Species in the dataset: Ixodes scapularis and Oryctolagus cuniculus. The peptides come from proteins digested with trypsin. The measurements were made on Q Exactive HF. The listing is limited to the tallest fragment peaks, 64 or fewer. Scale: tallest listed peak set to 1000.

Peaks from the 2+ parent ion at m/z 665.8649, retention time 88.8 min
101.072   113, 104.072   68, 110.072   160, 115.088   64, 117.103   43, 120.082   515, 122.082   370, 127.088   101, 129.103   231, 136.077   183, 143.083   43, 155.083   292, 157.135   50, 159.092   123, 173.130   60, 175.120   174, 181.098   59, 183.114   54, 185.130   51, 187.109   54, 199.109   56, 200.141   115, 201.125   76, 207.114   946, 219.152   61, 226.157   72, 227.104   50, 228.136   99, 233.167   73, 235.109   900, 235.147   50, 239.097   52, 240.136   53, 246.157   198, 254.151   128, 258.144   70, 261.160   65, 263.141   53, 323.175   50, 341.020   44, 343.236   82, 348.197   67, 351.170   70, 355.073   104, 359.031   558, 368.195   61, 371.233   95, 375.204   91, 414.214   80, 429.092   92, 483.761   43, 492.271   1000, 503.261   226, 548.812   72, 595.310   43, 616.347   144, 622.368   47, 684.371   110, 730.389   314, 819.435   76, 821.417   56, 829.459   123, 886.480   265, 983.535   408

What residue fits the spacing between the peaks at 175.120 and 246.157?
For a gap of 71.037, the match is alanine (A), with residue mass 71.037.

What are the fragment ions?
101.072 (imm. Q), 120.082 (imm. F), 127.088 (internal-PG-CO), 155.083 (internal-PG), 175.120 (y1), 200.141 (internal-NL-CO), 207.114 (a2), 228.136 (internal-NL), 233.167 (internal-FL-CO), 235.109 (b2), 246.157 (y2), 254.151 (internal-PGV), 261.160 (internal-FL), 348.197 (b3), 368.195 (internal-PGVN), 375.204 (y3), 483.761 (y9-NH3++), 492.271 (y9++), 503.261 (y4), 548.812 (y10++), 616.347 (y5), 730.389 (y6), 829.459 (y7), 886.480 (y8), 983.535 (y9)

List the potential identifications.
SFLPGVNLQEAR 0.99

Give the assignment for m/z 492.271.
m/z 492.271 = y9++; the last 9 residues (PGVNLQEAR), charge 2+.